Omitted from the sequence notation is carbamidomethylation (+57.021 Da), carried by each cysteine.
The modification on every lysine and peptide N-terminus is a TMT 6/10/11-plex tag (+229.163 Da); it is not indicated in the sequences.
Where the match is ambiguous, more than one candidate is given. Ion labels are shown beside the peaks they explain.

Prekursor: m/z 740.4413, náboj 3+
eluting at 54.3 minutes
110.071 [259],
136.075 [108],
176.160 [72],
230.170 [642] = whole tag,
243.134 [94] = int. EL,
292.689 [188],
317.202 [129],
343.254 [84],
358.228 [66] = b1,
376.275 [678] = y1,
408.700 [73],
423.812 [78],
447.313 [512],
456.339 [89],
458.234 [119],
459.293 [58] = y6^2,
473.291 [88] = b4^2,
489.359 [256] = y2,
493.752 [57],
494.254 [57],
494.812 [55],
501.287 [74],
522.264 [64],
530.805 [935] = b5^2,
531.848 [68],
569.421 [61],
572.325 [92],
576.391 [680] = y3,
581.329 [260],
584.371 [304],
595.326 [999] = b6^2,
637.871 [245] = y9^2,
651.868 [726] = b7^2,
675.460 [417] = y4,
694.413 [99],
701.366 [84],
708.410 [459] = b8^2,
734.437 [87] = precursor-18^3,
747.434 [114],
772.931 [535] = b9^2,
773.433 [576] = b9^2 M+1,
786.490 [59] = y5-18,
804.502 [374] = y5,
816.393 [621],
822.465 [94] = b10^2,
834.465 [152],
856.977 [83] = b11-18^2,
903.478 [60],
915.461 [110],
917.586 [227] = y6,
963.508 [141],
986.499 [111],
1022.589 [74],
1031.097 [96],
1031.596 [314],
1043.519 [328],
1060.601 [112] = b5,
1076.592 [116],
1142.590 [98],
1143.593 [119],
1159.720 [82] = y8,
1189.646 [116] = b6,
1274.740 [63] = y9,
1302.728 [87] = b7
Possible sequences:
  QKTEDELLEVSLK 0.99
Modifications: only the fixed ones | Calculated mass: 2218.3029 Da | Matched intensity: 62% | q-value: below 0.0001 | Species: Mus musculus | Neutral mass: 2218.302 Da | Order taken from the database: K2-E4
Probable second peptide in the scan: SPSAEDVAGVLESYHAK (3+), giving y2 447.313, b3 501.287, b4 572.325, y3 584.371, b5 701.366, y4 747.434, b6 816.393, y5 834.465, b7 915.461, y6 963.508, b8 986.499, b9 1043.519, y7 1076.592, b10 1142.590

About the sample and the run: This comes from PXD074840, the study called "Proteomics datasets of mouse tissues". Origin (species): Mus musculus. The sample: strain: C57BL/6N; sex: male and female mixed in TMT set. Protease for the digest: trypsin. Acquisition: HCD on Orbitrap Exploris 240.